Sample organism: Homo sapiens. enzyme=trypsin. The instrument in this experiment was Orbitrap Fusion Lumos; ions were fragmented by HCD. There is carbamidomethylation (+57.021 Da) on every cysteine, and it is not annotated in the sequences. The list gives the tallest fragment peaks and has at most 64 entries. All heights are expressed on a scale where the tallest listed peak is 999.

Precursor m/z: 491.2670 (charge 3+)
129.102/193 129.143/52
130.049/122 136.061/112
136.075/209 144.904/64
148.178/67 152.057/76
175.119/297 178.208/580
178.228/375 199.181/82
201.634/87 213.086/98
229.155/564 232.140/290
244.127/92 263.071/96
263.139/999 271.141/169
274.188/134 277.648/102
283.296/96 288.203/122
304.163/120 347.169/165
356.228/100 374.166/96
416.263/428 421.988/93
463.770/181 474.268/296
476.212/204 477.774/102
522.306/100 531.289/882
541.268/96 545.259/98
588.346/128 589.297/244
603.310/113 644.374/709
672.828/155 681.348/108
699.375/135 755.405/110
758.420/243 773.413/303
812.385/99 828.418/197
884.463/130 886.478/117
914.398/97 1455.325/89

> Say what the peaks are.
y1 = 175.119; y2 = 288.203; y3 = 416.263; y4 = 531.289; y5 = 644.374; y6 = 773.413; b2 = 356.228; b5 = 699.375; b6 = 828.418; y6-18 = 755.405; b4-17(2+) = 277.648

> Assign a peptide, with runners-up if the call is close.
LK[GG]TNQEIDQLR [0.99]

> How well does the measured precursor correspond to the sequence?
Taking 491.2670 as the calculated m/z, the error equals +0.1 ppm.